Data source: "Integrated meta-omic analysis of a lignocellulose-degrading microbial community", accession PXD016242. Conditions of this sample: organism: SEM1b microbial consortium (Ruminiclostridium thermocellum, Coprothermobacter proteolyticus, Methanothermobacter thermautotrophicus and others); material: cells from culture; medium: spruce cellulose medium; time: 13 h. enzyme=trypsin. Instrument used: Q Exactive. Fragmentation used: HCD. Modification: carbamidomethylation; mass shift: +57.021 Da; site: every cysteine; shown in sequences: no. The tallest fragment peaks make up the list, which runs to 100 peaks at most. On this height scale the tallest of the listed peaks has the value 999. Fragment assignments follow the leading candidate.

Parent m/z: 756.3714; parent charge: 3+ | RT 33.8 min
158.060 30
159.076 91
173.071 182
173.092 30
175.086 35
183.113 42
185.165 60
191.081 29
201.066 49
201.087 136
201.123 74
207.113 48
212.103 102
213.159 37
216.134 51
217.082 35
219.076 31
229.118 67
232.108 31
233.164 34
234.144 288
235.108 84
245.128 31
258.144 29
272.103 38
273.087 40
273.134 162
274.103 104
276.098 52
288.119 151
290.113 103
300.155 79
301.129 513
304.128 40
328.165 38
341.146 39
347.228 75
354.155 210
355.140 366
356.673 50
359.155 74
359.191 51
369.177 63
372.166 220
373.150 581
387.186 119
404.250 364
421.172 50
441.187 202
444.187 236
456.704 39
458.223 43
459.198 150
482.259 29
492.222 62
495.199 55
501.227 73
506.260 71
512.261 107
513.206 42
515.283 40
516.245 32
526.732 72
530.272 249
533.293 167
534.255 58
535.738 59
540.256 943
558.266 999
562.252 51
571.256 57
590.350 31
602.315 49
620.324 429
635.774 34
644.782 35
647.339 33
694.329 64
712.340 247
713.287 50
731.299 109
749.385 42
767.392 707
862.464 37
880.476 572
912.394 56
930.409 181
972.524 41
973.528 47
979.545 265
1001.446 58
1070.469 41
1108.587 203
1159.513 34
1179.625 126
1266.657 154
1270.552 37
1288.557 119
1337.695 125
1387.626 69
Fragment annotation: 234.144 y2, 347.228 y3, 404.250 y4, 533.293 y5, 620.324 y6, 767.392 y7, 880.476 y8, 979.545 y9, 1108.587 y10, 1179.625 y11, 1266.657 y12, 1337.695 y13, 301.129 b2, 372.166 b3, 459.198 b4, 558.266 b5, 328.165 b6^2, 712.340 b7, 356.673 b7^2, 930.409 b8, 1001.446 b9, 501.227 b9^2, 1159.513 b11, 1288.557 b12, 644.782 b12^2, 1387.626 b13, 216.134 y2-18, 515.283 y5-18, 258.144 y5-18^2, 602.315 y6-18, 749.385 y7-18, 862.464 y8-18, 354.155 b3-18, 441.187 b4-18, 540.256 b5-18, 912.394 b8-18, 456.704 b8-18^2, 492.222 b9-18^2, 1070.469 b10-18, 535.738 b10-18^2, 571.256 b11-18^2, 1270.552 b12-18, 635.774 b12-18^2, 273.134 a2, 530.272 a5, 159.076 internal AS, 173.092 internal AE-28, 183.113 internal LS-18, 185.165 internal VI-28, 201.087 internal AE, 201.123 internal LS, 207.113 internal YA-28, 213.159 internal VI, 217.082 internal SE, 229.118 internal EV, 235.108 internal YA, 274.103 internal SEG, 276.098 internal GW[+31.9898], 288.119 internal SAE, 290.113 internal W[+31.9898]A, 300.155 internal AEV, 359.155 internal ASAE, 373.150 internal PGW[+31.9898], 387.186 internal SAEV, 421.172 internal FSEG, 444.187 internal PGW[+31.9898]A
Best match: HYASVPGW[+31.9898]ASAEVIFSEGLSK 0.90
Chemical formula: C103H151N25O33
Calculated monoisotopic mass: 2266.0906 Da
Precursor mass error: +0.8 ppm
Explained intensity: 84%
Cleavages seen: 18 of 20
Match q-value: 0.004
Source protein: Extracellular solute-binding protein family 1 (Cthe_1020, A3DE73)
Residues: 402-422